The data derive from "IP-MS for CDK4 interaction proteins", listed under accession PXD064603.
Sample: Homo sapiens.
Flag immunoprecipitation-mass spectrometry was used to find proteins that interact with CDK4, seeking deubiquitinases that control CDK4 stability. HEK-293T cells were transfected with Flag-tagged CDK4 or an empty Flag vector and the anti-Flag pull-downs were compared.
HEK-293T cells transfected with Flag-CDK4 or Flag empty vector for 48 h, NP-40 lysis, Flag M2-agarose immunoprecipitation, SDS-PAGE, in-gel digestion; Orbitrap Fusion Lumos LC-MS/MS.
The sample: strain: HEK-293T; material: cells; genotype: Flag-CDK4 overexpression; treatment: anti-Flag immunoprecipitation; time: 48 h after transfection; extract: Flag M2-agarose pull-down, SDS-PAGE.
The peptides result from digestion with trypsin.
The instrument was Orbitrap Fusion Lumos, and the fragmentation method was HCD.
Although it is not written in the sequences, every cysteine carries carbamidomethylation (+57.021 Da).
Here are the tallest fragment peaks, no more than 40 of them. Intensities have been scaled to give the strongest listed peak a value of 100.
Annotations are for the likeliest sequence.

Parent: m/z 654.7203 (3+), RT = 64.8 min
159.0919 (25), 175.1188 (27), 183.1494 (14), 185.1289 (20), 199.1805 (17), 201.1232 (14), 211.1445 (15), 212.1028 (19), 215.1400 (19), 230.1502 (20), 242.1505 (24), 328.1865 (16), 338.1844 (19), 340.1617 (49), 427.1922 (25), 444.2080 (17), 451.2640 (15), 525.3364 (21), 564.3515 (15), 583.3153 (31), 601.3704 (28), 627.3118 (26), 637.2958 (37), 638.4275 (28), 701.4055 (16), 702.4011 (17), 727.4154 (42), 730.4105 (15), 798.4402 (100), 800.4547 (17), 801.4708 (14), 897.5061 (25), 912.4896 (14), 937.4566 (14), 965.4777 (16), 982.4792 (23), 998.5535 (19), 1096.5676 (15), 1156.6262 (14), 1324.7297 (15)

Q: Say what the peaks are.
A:
* 175.1188 = y1
* 185.1289 = b2
* 242.1505 = ALG internal
* 338.1844 = y2
* 451.2640 = y3
* 525.3364 = b6
* 564.3515 = y4
* 638.4275 = b7
* 727.4154 = y5
* 798.4402 = y6
* 897.5061 = y7
* 998.5535 = y8
* 1156.6262 = y10
* 1324.7297 = y12

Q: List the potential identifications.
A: IALGLGIPASATVAYILYR
Assignment confidence: 99%

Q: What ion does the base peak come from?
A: m/z 798.4402 is labelled y6, which refers to the last 6 residues (AYILYR), charge 1+.

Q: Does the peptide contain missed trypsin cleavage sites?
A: None were missed.